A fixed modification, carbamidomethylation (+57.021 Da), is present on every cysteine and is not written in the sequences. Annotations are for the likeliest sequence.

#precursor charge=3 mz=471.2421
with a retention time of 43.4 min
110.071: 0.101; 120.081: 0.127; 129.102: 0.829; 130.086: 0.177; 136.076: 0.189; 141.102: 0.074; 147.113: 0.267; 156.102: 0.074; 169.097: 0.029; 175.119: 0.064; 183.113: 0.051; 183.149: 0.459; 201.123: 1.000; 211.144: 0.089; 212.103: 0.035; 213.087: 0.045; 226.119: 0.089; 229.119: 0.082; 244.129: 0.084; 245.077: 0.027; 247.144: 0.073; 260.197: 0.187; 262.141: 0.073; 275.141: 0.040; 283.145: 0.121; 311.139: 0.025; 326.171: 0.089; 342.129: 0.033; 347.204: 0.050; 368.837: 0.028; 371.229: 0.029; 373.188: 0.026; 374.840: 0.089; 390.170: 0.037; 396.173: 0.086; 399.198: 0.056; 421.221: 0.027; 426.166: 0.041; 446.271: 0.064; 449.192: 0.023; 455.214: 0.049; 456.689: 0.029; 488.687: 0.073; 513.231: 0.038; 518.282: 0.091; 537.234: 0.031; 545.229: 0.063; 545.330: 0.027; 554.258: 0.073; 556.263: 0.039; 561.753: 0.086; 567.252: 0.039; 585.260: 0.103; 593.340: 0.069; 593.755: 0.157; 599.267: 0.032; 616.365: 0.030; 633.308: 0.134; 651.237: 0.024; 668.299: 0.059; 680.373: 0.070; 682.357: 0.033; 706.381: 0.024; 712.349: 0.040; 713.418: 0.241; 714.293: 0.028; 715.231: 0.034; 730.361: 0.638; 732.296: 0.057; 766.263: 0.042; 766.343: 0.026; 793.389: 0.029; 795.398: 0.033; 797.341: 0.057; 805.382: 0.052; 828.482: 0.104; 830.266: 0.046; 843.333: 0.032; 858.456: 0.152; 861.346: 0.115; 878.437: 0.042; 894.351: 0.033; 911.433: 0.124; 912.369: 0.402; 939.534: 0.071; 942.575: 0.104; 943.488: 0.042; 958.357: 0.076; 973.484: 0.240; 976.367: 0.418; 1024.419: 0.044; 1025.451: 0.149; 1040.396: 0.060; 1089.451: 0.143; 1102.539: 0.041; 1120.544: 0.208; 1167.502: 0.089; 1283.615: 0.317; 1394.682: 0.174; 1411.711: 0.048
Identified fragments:
  147.113 y1 +K
  260.197 y2 +L
  518.282 y4 +EE
  633.308 y5 +D
  730.361 y6 +P
  858.456 y7 +K
  973.484 y8 +D
  1120.544 y9 +F
  1283.615 y10 +Y
  554.258 b4
  682.357 b5 +K
  129.102 y1-H2O
  130.086 y1-NH3
  371.229 y3-H2O
  712.349 y6-H2O
  1102.539 y9-H2O
  275.141 b2-NH3
  421.221 b3-H2O
  537.234 b4-NH3
  1411.711 parent
  342.129 int. PDE
  426.166 int. YFD
  120.081 immonium F
  136.076 immonium Y
Putative IDs:
* KYFDKPDEELK, very strong
PTMs: none
Chemical formula: C65H98N14O21
Mass error: +1.0 ppm
Share of listed intensity explained: 36%
Probably co-isolated: M(+15.99)DSFVTAR, 2+, precursor 471.72. Ions: y1 175.119, y3 347.204, y4 446.271, y5 593.340, y6 680.373, y7 795.398

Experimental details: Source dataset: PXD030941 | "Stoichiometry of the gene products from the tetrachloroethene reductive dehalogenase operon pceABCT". enzyme=trypsin. The peptides were measured on Orbitrap Exploris 480.